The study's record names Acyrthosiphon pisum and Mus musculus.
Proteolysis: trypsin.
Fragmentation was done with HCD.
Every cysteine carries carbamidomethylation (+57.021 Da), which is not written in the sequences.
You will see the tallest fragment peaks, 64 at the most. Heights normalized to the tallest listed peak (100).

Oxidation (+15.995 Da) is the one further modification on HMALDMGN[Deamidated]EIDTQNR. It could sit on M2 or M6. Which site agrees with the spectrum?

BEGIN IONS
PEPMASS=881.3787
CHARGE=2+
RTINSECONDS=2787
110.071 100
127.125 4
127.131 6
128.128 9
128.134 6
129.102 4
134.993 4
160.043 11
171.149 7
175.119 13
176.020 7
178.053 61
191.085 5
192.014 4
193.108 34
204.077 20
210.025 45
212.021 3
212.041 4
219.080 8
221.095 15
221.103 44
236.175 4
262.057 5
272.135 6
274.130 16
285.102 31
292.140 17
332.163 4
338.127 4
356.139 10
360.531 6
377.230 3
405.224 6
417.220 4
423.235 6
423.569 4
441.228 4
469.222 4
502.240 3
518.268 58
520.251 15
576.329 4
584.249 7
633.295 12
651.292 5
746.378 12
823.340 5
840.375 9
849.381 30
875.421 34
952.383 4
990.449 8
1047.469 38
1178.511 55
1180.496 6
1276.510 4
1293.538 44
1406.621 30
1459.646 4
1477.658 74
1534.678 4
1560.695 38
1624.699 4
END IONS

The modification must be on M2, not on M6, to fit y10 at 1178.511, y11 at 1293.538 and y13 at 1477.658. Modification site M2, peptide HM[Oxidation]ALDMGN[Deamidated]EIDTQNR.

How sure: 0.99
Fragment matches:
110.071 → H immonium
1477.658 → y13
518.268 → y4
1178.511 → y10
221.103 → b2-CH4SO
1293.538 → y11
1560.695 → y14-CH4SO
1047.469 → y9
875.421 → y7
285.102 → b2
849.381 → precursor-CH4SO(2+)
1406.621 → y12
292.140 → b3-CH4SO
520.251 → b5-CH4SO
175.119 → y1
746.378 → y6
633.295 → y5
356.139 → b3
990.449 → y8
219.080 → int. M[Oxidation]A
584.249 → b5
405.224 → b4-CH4SO
1180.496 → b11-CH4SO
272.135 → y2-NH3
191.085 → int. M[Oxidation]A-CO
823.340 → b8-CH4SO
651.292 → b6-CH4SO
441.228 → a4
332.163 → int. M[Oxidation]AL
952.383 → b9-CH4SO
417.220 → y3
469.222 → b4
1459.646 → y13-H2O
1276.510 → y11-NH3
338.127 → b3-H2O
1624.699 → y14